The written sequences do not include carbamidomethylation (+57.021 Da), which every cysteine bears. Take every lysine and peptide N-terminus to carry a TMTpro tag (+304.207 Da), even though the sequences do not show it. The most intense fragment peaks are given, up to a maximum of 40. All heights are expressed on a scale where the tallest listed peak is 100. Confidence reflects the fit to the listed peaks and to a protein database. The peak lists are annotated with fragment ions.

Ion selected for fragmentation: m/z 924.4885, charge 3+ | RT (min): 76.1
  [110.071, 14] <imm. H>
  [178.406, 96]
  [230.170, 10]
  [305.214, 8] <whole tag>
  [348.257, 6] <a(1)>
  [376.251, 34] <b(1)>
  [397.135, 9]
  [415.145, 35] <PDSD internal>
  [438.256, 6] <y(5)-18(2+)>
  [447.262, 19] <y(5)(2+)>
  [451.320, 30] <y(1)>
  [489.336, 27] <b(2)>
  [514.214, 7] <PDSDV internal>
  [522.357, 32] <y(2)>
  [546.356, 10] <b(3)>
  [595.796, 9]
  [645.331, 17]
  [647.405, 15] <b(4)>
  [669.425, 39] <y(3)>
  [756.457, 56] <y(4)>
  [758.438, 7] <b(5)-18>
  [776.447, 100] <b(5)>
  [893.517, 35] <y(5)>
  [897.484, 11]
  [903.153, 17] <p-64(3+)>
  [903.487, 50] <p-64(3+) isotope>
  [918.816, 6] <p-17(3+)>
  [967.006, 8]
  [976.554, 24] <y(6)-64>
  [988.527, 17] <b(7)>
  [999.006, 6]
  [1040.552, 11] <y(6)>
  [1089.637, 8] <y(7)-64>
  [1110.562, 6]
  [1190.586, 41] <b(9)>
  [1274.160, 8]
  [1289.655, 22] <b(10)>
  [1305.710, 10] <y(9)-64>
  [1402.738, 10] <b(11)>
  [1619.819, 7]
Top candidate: AIGTEPDSDVLSEIM[+15.9949]HSFAK
Conf.: very high, 99%
Elemental formula: C109[13C]14H197N25[15N]4O40S; Calculated monoisotopic mass: 2770.4344 Da; Bonds covered: 15 of 19; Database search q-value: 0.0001; Precursor neutral mass: 2770.444 Da; Order taken from the database: P6-D7, S8-D9, S12-I14

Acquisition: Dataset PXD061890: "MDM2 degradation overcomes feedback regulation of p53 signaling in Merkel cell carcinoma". The sample was taken from Homo sapiens. The proteins underwent trypsin digestion. The instrument in this experiment was Orbitrap Fusion Lumos; ions were fragmented by HCD.